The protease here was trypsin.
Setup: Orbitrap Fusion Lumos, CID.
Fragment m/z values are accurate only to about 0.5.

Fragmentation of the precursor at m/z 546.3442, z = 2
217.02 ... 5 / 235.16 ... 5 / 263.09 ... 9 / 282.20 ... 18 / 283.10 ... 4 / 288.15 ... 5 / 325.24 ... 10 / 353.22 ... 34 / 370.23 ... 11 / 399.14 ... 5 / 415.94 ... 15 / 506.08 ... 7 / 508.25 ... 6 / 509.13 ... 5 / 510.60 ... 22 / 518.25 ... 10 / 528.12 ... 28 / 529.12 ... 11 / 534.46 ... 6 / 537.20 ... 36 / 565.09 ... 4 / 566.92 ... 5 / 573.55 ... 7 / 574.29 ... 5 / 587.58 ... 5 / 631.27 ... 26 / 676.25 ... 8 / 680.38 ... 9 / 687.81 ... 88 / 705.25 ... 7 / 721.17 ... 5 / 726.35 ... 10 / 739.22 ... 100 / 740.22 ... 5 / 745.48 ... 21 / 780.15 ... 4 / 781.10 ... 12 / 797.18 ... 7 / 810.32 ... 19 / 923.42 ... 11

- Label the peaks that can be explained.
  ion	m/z
y7	739.22
parent-H2O++	537.20
b4	353.22
y10++	510.60
y8	810.32
b3	282.20
y4	415.94
y7++	370.23
y9	923.42
a4	325.24
b7	676.25
y4-NH3	399.14
y7-H2O	721.17
y7 M+1	740.22

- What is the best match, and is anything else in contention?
  - APLAPLIPTAK | 0.99

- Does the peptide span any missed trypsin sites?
  No missed sites.